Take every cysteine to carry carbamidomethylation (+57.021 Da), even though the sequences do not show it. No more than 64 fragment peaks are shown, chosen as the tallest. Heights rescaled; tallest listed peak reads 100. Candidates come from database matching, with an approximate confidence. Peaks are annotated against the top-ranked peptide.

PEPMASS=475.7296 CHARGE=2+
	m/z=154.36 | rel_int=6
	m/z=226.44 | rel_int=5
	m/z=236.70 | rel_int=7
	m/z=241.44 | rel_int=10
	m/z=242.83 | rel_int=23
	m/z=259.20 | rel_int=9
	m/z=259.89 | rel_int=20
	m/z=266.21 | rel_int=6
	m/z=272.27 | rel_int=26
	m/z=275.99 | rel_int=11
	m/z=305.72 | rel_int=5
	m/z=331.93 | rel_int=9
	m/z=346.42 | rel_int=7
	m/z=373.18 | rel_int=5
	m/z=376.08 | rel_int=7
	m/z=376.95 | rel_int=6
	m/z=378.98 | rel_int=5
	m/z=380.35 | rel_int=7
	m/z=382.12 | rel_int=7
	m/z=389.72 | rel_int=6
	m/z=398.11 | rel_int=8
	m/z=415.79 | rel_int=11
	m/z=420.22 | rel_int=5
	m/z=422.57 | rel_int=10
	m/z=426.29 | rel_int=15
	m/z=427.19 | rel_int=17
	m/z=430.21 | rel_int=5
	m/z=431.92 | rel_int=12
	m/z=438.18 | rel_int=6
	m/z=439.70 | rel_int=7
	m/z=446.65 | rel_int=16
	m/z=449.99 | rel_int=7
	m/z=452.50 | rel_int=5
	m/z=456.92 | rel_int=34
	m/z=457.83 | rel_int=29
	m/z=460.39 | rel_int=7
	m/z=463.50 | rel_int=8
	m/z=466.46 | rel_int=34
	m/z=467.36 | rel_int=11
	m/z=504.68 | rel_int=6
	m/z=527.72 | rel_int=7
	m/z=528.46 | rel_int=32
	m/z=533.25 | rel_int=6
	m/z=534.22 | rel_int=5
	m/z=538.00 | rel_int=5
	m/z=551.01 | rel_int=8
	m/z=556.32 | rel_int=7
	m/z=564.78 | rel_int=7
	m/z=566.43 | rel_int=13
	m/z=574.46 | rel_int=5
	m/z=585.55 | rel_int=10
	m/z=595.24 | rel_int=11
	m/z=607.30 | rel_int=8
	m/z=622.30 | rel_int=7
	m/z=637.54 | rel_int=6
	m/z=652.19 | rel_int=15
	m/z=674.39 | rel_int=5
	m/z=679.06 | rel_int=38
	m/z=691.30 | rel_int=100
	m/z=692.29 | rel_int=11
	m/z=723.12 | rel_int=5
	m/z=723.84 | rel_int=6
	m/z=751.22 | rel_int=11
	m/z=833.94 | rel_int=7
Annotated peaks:
- b2, 259.89
- y2, 272.27
- y3-H2O, 382.12
- y7(2+), 426.29
- parent-H2O(2+), 466.46
- y5, 528.46
- b5-H2O, 533.25
- b6, 679.06
- y6, 691.30
- y6 isotope, 692.29
Likeliest peptide: VCYGAQPR 0.98
Chemical formula: C40H63N13O12S
Theoretical neutral mass: 949.4440 Da
Error: +0.7 ppm
Explained intensity: 37%
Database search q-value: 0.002
Protein match: Sugar phosphate isomerase/epimerase (C8U37_12137, A0A2T5ICR3)
Residues: 72-79
Organism: Trichococcus patagoniensis
Measured neutral mass: 949.445 Da

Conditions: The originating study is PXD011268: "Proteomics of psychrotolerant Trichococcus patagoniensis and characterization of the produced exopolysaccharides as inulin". The sample was prepared from Trichococcus patagoniensis. Recorded for this sample: strain: DSM 18806T; material: cells; treatment: growth at 30 °C; extract: French press lysate, in-gel tryptic digest; fraction: gel slice c. Digestion of the proteins employed trypsin. Acquired on LTQ Orbitrap with CID. Fragment masses are of low resolution, good to about 0.5 m/z.